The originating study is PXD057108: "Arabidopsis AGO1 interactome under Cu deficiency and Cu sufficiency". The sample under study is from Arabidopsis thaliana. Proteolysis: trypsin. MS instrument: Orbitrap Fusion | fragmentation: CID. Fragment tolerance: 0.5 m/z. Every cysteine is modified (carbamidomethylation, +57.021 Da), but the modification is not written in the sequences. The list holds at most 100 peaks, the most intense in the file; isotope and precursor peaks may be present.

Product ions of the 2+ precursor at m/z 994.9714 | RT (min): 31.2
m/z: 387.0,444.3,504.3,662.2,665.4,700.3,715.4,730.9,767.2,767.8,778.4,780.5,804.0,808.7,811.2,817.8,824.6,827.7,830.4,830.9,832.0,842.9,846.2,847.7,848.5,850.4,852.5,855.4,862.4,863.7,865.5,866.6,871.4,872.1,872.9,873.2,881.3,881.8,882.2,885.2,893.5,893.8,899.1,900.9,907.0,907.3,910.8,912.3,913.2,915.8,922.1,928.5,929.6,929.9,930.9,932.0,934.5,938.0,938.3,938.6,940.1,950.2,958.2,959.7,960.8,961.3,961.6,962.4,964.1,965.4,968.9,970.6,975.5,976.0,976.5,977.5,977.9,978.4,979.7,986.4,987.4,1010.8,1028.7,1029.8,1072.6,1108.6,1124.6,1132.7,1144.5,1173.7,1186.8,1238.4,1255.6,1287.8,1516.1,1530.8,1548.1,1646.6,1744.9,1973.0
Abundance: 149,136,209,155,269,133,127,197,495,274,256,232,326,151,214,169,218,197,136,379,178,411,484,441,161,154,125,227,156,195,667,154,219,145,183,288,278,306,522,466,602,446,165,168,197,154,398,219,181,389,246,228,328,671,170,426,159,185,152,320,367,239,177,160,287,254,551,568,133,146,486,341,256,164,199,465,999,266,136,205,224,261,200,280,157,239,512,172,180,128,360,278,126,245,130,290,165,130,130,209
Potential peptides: {"TGGLMKEEDYPYTGKDGK": "90%"}
Mods: none; Calculated monoisotopic mass: 1987.9197 Da; Explained intensity: 18%; Cleavages seen: 8 of 17; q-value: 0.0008; Neutral mass: 1987.928 Da; Residues whose order the peaks leave open: T1-G2, G3-L4, M5-E8, P11-T13, G14-D16
Fragment assignments: 865.5 (y8), 893.5 (b16++), 961.6 (b9), 1124.6 (b10), 846.2 (b8), 915.8 (y16++), 830.9 (y14++), 922.1 (b17++), 504.3 (y5), 1028.7 (y9), 848.5 (y8-NH3), 866.6 (y8 iso1), 700.3 (b7-NH3), 1255.6 (y11-NH3)